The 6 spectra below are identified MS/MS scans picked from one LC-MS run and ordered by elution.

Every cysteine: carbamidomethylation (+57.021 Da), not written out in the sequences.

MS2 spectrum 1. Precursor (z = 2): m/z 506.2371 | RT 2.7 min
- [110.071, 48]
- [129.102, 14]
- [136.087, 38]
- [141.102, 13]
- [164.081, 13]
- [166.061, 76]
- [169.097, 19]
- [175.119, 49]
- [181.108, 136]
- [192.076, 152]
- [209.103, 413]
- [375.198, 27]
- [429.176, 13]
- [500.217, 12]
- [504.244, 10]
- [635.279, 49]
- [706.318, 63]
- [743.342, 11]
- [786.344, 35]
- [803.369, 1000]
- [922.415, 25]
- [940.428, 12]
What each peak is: imm. H 110.071, PA-28 internal 141.102, PA internal 169.097, y1 175.119, a2 181.108, b2 209.103, y3 375.198, PAME internal 429.176, PAMEA internal 500.217, y4 504.244, y5 635.279, y6 706.318, y7-17 786.344, y7 803.369, y8-18 922.415, y8 940.428
Assignment: AHPAMEAER
Estimated probability: 99%
Other candidates: none in contention
Formula: C41H66N14O14S
Calculated mass: 1010.4604 Da
Backbone bonds with an ion: 7 of 8
Observed mass: 1010.460 Da

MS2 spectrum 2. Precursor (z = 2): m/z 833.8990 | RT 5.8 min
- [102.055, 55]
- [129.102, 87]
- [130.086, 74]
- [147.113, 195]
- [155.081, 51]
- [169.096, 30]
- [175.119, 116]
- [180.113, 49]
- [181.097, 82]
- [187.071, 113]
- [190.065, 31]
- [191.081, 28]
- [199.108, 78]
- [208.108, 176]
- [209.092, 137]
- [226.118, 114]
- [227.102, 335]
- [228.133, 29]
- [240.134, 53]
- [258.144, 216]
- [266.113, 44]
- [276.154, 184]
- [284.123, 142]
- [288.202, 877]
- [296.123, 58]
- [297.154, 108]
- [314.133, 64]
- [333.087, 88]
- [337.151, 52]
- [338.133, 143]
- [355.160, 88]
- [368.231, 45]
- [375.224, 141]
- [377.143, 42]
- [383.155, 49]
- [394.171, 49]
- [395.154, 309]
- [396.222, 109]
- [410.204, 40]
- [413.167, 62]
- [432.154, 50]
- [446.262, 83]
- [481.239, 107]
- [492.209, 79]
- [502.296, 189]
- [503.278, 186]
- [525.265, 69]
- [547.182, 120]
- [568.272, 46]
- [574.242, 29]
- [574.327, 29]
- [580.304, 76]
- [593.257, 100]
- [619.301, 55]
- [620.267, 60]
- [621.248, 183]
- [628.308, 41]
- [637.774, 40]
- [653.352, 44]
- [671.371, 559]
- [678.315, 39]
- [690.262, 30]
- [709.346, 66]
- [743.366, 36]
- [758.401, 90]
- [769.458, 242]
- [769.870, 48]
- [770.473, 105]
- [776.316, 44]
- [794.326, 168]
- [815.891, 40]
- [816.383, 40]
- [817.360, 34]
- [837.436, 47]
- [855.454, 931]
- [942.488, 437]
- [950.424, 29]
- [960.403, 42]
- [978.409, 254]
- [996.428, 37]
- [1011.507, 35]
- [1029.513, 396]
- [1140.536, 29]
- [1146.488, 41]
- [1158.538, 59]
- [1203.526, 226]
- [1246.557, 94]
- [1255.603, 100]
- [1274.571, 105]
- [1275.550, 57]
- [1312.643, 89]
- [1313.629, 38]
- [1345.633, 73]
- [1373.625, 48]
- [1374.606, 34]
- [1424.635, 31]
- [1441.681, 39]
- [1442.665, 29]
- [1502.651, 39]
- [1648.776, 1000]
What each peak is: imm. E 102.055, y1-18 129.102, y1-17 130.086, y1 147.113, GP internal 155.081, PA internal 169.096, EG internal 187.071, PE-28 internal 199.108, b2-18 208.108, b2-17 209.092, b2 226.118, PE internal 227.102, GAV internal 228.133, y2-18 258.144, PEG-18 internal 266.113, y2 276.154, PEG internal 284.123, PES-18 internal 296.123, PAGA internal 297.154, PES internal 314.133, b3-18 337.151, b3-17 338.133, b3 355.160, y3 375.224, b4-18 394.171, b4-17 395.154, PAGAV internal 396.222, PSPAG internal 410.204, EGPE internal 413.167, y4 446.262, PSPAGA internal 481.239, b5-17 492.209, y5 503.278, PAGAVE internal 525.265, y6 574.327, y13-18^2 619.301, b6-18 620.267, b6-17 621.248, y13^2 628.308, y7-18 653.352, y7 671.371, y8 758.401, y16^2 769.870, b8-18 794.326, y9-18 837.436, y9 855.454, y10 942.488, b10-18 978.409, b10 996.428, y11-18 1011.507, y11 1029.513, y12-18 1140.536, b12-18 1146.488, b13-18 1203.526, y13 1255.603, b14-18 1274.571, b14-17 1275.550, y14 1312.643, b15-18 1373.625, b15-17 1374.606, y15-17 1424.635, y15 1441.681, b16-18 1502.651
Assignment: QPEGPESSPSPAGAVEK
Estimated probability: 99%
Other candidates: none in contention
Formula: C70H111N19O28
Calculated mass: 1665.7846 Da
Backbone bonds with an ion: 15 of 16
Observed mass: 1665.783 Da

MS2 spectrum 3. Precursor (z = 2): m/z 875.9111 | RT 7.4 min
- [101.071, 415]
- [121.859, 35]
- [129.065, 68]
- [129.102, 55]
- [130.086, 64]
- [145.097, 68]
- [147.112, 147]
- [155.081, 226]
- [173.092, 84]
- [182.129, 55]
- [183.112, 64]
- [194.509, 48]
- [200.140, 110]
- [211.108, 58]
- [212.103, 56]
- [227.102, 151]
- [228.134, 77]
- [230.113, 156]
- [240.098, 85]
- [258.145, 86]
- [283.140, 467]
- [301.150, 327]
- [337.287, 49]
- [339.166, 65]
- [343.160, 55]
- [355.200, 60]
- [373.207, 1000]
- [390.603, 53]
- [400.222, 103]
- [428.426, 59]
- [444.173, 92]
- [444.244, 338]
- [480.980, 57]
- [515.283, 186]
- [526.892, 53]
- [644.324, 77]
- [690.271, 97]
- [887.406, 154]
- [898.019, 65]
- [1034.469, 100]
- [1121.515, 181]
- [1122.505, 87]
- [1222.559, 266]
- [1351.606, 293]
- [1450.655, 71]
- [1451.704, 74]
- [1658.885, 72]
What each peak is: imm. Q 101.071, y1-18 129.102, y1-17 130.086, a2 145.097, y1 147.112, b2-18 155.081, b2 173.092, QV-28 internal 200.140, TQ-18 internal 212.103, PE internal 227.102, QV internal 228.134, TQ internal 230.113, y2-18 258.145, b3-18 283.140, b3 301.150, y3-18 355.200, y3 373.207, b4 400.222, DQEA internal 444.173, y4 444.244, y5 515.283, y6 644.324, y8 887.406, y9 1034.469, y10 1121.515, y11 1222.559, y12 1351.606, y13 1450.655
Assignment: ATQVETSFDQEAAPEK
Estimated probability: 99%
Other candidates: none in contention
Formula: C74H115N19O30
Calculated mass: 1749.8057 Da
Backbone bonds with an ion: 12 of 15
Observed mass: 1749.808 Da

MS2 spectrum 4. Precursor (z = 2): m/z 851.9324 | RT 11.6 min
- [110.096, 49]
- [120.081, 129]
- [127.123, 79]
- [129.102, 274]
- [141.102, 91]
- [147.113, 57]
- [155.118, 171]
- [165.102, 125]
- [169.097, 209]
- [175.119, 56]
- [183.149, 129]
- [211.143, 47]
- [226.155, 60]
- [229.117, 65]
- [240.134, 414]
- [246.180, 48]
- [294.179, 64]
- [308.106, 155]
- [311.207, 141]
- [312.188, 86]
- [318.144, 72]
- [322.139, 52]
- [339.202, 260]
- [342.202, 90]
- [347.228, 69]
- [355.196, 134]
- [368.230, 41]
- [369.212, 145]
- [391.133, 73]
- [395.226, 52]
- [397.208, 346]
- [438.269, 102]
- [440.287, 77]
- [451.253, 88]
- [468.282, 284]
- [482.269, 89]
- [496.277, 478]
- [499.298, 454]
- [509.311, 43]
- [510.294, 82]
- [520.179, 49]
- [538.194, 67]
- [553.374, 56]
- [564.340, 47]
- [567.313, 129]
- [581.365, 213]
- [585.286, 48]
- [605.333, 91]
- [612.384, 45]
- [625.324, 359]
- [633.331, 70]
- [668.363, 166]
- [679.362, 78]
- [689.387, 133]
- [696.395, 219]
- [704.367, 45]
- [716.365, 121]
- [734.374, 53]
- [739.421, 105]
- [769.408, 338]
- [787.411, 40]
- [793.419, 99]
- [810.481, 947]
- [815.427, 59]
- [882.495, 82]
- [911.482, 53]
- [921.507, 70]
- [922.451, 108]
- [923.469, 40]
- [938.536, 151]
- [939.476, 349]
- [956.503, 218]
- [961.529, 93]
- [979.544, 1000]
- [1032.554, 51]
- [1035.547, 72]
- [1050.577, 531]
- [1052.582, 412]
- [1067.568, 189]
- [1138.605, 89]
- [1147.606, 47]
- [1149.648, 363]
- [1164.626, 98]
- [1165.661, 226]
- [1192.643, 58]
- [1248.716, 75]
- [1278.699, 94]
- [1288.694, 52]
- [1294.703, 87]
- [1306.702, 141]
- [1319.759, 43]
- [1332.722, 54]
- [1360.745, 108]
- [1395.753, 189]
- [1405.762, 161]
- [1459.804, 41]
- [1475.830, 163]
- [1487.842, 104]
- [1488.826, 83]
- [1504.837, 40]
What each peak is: imm. F 120.081, y1 175.119, PTL-18 internal 294.179, b2 308.106, PTL internal 312.188, LPNI internal 438.269, y4-17 482.269, y4 499.298, b4-18 520.179, b4 538.194, y5 612.384, y12-18^2 689.387, y6-17 696.395, y7 810.481, y8-17 921.507, y8 938.536, y9-17 1035.547, y9 1052.582, y10 1165.661, y11 1294.703, y12 1395.753
Assignment: FCTELNQPTLPNIR
Estimated probability: 99%
Other candidates: none in contention
Formula: C74H119N21O23S
Calculated mass: 1701.8508 Da
Backbone bonds with an ion: 9 of 13
Observed mass: 1701.850 Da

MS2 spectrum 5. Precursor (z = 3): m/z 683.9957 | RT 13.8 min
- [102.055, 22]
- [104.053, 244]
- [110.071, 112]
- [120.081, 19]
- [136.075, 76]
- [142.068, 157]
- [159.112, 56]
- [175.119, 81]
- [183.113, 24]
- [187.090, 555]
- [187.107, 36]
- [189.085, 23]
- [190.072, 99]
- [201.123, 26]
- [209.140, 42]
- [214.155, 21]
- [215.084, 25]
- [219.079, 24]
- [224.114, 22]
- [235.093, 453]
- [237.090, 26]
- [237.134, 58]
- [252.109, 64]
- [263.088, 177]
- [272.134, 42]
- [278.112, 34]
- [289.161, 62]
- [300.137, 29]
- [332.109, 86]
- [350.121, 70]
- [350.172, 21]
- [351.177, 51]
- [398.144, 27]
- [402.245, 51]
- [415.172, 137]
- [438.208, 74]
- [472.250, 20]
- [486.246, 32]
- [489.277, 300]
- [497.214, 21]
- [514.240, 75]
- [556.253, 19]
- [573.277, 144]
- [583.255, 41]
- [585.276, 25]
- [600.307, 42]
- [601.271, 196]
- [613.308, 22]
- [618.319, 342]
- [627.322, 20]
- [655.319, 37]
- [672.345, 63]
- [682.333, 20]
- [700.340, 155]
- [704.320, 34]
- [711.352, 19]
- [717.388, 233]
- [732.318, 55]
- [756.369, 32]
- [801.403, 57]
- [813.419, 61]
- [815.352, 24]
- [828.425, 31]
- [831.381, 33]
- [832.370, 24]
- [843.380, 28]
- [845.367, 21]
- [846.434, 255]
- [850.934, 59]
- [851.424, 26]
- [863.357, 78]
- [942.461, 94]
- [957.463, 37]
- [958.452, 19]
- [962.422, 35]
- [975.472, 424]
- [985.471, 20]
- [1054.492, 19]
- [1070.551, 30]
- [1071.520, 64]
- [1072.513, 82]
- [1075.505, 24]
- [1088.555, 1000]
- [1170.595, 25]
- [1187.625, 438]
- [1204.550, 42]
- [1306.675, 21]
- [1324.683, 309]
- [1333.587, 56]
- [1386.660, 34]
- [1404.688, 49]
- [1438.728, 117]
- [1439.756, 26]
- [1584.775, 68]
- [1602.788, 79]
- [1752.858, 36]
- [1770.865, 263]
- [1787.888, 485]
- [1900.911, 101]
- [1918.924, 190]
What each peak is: imm. E 102.055, imm. M 104.053, imm. H 110.071, imm. Y 136.075, SV-28 internal 159.112, y1 175.119, SL-18 internal 183.113, SV internal 187.107, SL internal 201.123, HV-28 internal 209.140, MS internal 219.079, NH-28 internal 224.114, a2 235.093, HV internal 237.134, NH internal 252.109, b2 263.088, y2-17 272.134, YN internal 278.112, y2 289.161, b3-18 332.109, b3 350.121, SVY internal 350.172, NHV internal 351.177, y3 402.245, YNH internal 415.172, y4-17 472.250, y4 489.277, VYNH internal 514.240, y5-18 600.307, y5 618.319, y12-17^2 711.352, y6 717.388, y13^2 801.403, y7-18 828.425, y7 846.434, y14^2 850.934, b7 863.357, y8-18 957.463, y8-17 958.452, b8 962.422, y8 975.472, y9-18 1070.551, b9 1075.505, y9 1088.555, y10-17 1170.595, y10 1187.625, b10 1204.550, y11-18 1306.675, y11 1324.683, b11 1333.587, y12 1438.728, y13-17 1584.775, y15-17 1770.865, y15 1787.888, y16-18 1900.911, y16 1918.924
Assignment: MMSVYNHVLEEVESLNR
Estimated probability: 99%
Other candidates: none in contention
Formula: C87H140N24O29S2
Calculated mass: 2048.9659 Da
Backbone bonds with an ion: 16 of 16
Observed mass: 2048.965 Da

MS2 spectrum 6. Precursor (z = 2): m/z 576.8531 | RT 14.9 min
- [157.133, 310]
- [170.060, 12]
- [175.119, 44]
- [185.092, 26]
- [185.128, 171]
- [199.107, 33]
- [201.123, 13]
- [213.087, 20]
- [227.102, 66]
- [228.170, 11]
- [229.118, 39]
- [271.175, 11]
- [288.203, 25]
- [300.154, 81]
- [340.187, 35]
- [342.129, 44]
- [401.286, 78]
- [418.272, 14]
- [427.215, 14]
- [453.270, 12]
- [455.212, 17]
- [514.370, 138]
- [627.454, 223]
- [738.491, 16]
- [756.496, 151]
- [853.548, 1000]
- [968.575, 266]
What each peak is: a2 157.133, y1 175.119, DP-28 internal 185.092, b2 185.128, PE-28 internal 199.107, LD-28 internal 201.123, DP internal 213.087, PE internal 227.102, LD internal 229.118, y2-17 271.175, y2 288.203, b3 300.154, PEL internal 340.187, DPE internal 342.129, y3 401.286, y7-18^2 418.272, PELL internal 453.270, LDPE internal 455.212, y4 514.370, y5 627.454, y6-18 738.491, y6 756.496, y7 853.548, y8 968.575
Assignment: ALDPELLLLR
Estimated probability: 99%
Other candidates: none in contention
Formula: C53H93N13O15
Calculated mass: 1151.6914 Da
Backbone bonds with an ion: 8 of 9
Observed mass: 1151.692 Da

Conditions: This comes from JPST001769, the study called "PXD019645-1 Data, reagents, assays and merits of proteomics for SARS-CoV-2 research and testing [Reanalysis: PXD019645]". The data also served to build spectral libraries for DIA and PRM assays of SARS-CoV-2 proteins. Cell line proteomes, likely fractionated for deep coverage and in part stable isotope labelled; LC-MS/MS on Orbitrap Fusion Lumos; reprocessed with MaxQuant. Proteolysis was carried out with trypsin. Source instrument: Orbitrap Fusion Lumos.